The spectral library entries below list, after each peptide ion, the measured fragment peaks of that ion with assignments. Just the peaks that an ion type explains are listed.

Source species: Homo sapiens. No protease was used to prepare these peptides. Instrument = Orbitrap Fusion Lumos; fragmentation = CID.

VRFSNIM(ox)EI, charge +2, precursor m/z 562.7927
239.15 113 b2-NH3
243.13 279 y2-H2O
256.18 203 b2
259.07 39 internal M(ox)E-H2O
261.14 88 y2
277.08 91 internal M(ox)E
390.17 107 y3-H2O
408.18 425 y3
424.21 59 b7-NH3 2+
432.72 112 b7 2+
488.24 65 b8-H2O 2+
488.73 265 b8-NH3 2+
490.27 54 b4
497.24 999 b8 2+
504.25 44 y8-H2O 2+
521.26 175 y4
530.79 249 precursor-CH4SO 2+
604.32 268 b5
635.31 56 y5
700.38 55 b6-NH3
717.40 727 b6
851.40 44 y7-H2O
864.44 875 b7
869.41 291 y7
993.48 276 b8
Conf.: secure, 99%

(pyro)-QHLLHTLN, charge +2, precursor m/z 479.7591
221.10 169 a2
249.10 651 b2
348.18 155 b6-H2O 2+
357.19 139 b6 2+
362.18 684 b3
404.73 321 b7-H2O 2+
413.73 287 b7 2+
484.25 97 y4
579.32 161 y5-H2O
597.33 372 y5
612.32 231 b5
693.40 131 y6-NH3
695.36 271 b6-H2O
710.42 254 y6
713.37 243 b6
808.45 597 b7-H2O
826.46 999 b7
Conf.: secure, 99%

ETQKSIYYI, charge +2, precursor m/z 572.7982
295.16 605 y2
299.14 87 internal YY-CO
327.13 191 internal YY
341.14 38 b3-H2O
359.16 20 b3
416.71 59 b7-H2O 2+
458.23 389 y3
469.24 63 b4-H2O
487.25 33 b4
498.25 426 b8-H2O 2+
507.25 363 b8 2+
527.25 31 internal SIYY
556.27 28 b5-H2O
658.34 72 y5
669.36 511 b6-H2O
687.37 162 b6
786.44 91 y6
832.42 999 b7-H2O
850.43 451 b7
914.50 63 y7
995.48 600 b8-H2O
1013.49 260 b8
Conf.: secure, 99%